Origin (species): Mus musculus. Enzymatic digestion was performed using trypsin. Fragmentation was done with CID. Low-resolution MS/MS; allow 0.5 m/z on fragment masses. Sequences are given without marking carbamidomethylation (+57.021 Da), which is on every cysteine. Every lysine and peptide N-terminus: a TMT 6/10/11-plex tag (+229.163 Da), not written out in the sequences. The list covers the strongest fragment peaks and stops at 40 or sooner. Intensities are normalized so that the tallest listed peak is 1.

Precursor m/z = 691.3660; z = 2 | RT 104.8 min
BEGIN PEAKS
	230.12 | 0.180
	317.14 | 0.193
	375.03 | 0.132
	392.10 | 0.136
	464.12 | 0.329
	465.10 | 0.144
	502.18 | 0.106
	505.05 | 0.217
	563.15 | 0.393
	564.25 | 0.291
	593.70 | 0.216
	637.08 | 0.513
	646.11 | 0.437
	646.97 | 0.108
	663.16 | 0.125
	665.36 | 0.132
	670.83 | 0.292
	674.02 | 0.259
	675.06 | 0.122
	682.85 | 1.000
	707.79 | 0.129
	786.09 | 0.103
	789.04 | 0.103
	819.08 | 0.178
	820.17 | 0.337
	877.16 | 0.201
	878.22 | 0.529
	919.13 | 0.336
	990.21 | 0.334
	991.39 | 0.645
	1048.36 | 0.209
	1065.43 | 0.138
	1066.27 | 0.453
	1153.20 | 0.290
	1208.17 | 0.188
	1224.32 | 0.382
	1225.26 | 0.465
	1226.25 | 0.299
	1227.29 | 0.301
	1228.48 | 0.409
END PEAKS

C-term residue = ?
Arginine (R).

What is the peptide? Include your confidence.
SFVQWLGCR, 0.98

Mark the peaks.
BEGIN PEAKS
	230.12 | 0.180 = unknown
	317.14 | 0.193 = b1
	375.03 | 0.132 = y3-NH3
	392.10 | 0.136 = y3
	464.12 | 0.329 = b2
	465.10 | 0.144 = unknown
	502.18 | 0.106 = unknown
	505.05 | 0.217 = y4
	563.15 | 0.393 = b3
	564.25 | 0.291 = unknown
	593.70 | 0.216 = unknown
	637.08 | 0.513 = unknown
	646.11 | 0.437 = unknown
	646.97 | 0.108 = unknown
	663.16 | 0.125 = a4
	665.36 | 0.132 = unknown
	670.83 | 0.292 = unknown
	674.02 | 0.259 = y5-NH3 or b4-NH3
	675.06 | 0.122 = unknown
	682.85 | 1.000 = unknown
	707.79 | 0.129 = unknown
	786.09 | 0.103 = unknown
	789.04 | 0.103 = unknown
	819.08 | 0.178 = y6
	820.17 | 0.337 = unknown
	877.16 | 0.201 = b5
	878.22 | 0.529 = unknown
	919.13 | 0.336 = unknown
	990.21 | 0.334 = b6
	991.39 | 0.645 = unknown
	1048.36 | 0.209 = y8-NH3
	1065.43 | 0.138 = y8
	1066.27 | 0.453 = unknown
	1153.20 | 0.290 = unknown
	1208.17 | 0.188 = unknown
	1224.32 | 0.382 = unknown
	1225.26 | 0.465 = unknown
	1226.25 | 0.299 = unknown
	1227.29 | 0.301 = unknown
	1228.48 | 0.409 = unknown
END PEAKS

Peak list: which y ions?
y3, y4, y6 and y8.